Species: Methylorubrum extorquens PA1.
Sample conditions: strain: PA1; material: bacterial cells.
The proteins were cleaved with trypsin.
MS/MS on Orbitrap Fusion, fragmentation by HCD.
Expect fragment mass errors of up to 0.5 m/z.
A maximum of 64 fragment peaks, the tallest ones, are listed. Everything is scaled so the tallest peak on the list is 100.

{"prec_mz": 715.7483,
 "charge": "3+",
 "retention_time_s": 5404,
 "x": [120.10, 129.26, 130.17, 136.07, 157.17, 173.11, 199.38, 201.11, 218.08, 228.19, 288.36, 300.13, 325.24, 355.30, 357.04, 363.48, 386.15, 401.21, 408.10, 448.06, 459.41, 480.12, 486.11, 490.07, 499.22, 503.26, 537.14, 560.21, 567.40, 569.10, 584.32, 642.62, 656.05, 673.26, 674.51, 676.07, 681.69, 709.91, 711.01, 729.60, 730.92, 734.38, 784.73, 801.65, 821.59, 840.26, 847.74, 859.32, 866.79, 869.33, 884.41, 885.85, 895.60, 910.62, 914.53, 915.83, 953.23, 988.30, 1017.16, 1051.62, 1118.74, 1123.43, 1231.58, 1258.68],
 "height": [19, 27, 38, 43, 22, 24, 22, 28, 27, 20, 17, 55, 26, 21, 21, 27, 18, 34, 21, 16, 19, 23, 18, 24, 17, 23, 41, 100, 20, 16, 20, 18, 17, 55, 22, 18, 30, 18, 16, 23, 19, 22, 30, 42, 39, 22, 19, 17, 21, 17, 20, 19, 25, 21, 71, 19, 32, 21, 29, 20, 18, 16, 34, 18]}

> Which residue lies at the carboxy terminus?
K = lysine.

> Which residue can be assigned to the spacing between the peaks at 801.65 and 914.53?
Spacing 112.88 -> leucine or isoleucine (L/I), residue mass 113.08.

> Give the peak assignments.
218.08 y(2) +AK | 459.41 y(4) +QL | 560.21 y(5) +T | 673.26 y(6) +I | 801.65 y(7) +Q | 401.21 y(7)++ | 914.53 y(8) +I | 157.17 b(3)++ +AKL | 503.26 b(9)++ | 1231.58 b(11) +LL | 201.11 y(2)-NH3 | 709.91 precursor-H2O+++ | 136.07 Y immonium

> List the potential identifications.
AKLAEQYNSLLIQITQLAK 99%

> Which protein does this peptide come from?
Flagellin (KEC54_07050, A0A2N9AVT2), residues 223 to 241.

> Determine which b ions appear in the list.
b3, b9 and b11.

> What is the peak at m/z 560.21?
That peak, m/z 560.21, is y(5): the last 5 residues (TQLAK), charge 1+.

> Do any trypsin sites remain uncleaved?
Missed cleavages: 1; C-terminal to K2.